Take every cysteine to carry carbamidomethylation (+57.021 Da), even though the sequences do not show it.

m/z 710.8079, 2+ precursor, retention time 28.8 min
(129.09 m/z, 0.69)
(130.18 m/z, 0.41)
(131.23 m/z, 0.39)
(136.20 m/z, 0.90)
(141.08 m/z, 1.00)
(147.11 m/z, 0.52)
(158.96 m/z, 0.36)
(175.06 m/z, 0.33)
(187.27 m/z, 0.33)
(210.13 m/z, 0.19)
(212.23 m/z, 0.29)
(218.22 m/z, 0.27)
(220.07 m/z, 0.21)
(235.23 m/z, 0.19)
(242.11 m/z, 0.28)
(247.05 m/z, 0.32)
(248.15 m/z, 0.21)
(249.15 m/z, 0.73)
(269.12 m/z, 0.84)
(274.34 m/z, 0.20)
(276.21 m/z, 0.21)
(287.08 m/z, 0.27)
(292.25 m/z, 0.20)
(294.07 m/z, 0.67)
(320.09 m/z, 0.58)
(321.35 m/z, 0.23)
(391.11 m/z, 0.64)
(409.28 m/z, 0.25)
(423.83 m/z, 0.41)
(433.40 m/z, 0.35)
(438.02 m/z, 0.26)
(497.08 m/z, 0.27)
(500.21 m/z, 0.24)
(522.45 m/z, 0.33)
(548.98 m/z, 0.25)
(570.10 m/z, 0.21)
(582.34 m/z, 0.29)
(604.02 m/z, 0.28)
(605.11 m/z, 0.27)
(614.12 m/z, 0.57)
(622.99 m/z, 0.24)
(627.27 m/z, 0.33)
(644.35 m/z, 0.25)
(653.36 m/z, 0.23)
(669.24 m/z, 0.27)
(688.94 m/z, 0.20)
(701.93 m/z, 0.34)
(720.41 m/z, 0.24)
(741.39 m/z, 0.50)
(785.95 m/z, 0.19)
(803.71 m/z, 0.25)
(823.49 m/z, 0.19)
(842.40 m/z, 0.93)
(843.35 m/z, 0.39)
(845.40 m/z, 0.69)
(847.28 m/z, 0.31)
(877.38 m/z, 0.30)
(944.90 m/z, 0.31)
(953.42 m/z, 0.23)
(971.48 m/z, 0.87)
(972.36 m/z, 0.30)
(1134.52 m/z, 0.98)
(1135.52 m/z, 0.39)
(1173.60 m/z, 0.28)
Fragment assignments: 141.08 b_2-H2O | 1134.52 y_9 | 842.40 y_7 | 136.20 Y immonium | 971.48 y_8 | 269.12 b_3-H2O | 129.09 y_1-H2O | 294.07 y_2 | 147.11 y_1 | 741.39 y_6 | 843.35 y_7 13C | 1135.52 y_9 13C | 158.96 b_2 | 701.93 precursor-H2O^2 | 627.27 y_5 | 972.36 y_8 13C | 287.08 b_3 | 409.28 y_3 | 953.42 y_8-H2O | 276.21 y_2-H2O
Plausible peptides:
1) GTQYETNSMDFK: 99%
Modified residues: none; Calculated mass: 1419.5976 Da; Matched intensity: 45%; Bond coverage: 9 of 11; Protein match: Cadherin-4 (CDH4, P55283)

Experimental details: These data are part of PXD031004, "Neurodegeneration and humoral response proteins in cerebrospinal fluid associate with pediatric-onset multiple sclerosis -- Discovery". Species of origin: Homo sapiens. Sample conditions: material: cerebrospinal fluid; time: first demyelinating attack. Proteolysis was carried out with trypsin. Instrument for these spectra: Orbitrap Fusion. Fragments were measured at unit resolution, so match them within 0.5 m/z.